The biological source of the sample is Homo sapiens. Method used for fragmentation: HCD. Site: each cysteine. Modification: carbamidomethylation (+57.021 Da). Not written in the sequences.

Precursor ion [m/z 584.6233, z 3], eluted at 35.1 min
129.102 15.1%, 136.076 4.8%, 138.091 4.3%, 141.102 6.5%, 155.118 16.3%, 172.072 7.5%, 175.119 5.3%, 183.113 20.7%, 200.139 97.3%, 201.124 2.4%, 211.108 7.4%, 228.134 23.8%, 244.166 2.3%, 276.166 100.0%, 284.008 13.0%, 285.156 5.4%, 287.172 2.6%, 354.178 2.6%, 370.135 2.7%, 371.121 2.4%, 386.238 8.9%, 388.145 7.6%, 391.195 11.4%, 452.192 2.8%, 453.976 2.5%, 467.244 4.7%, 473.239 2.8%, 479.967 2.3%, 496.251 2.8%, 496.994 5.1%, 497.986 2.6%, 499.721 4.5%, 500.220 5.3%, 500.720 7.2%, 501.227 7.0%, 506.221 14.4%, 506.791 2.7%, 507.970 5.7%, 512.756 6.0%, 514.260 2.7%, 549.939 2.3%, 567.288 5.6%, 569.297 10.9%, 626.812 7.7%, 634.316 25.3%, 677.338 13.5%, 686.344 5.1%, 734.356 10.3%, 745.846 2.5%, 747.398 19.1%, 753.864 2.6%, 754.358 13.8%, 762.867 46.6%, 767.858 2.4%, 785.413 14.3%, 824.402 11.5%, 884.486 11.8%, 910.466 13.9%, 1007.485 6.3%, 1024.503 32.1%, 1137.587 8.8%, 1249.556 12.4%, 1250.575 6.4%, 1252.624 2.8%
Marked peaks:
- y1, 175.119
- y2, 276.166
- y3, 391.195
- y4, 506.221
- y5, 634.316
- y6, 747.398
- y7, 910.466
- y8, 1024.503
- y8^2+, 512.756
- y9, 1137.587
- y9^2+, 569.297
- y10, 1252.624
- y10^2+, 626.812
- y11^2+, 677.338
- y12^2+, 734.356
- y13^2+, 762.867
- b2, 228.134
- b3, 285.156
- y8-NH3, 1007.485
- y13-H2O^2+, 753.864
- y13-NH3^2+, 754.358
- b2-NH3, 211.108
- a2, 200.139
- GN internal, 172.072
- GNTD internal, 388.145
- immonium Y, 136.076
Top candidate: NLGNTDINYIKDDTR, probability 0.99
PTMs: none | Formula: C73H118N22O28 | Protein: Ubiquitin carboxyl-terminal hydrolase 15 (USP15, Q9Y4E8) | Order not shown by the fragments: N1-L2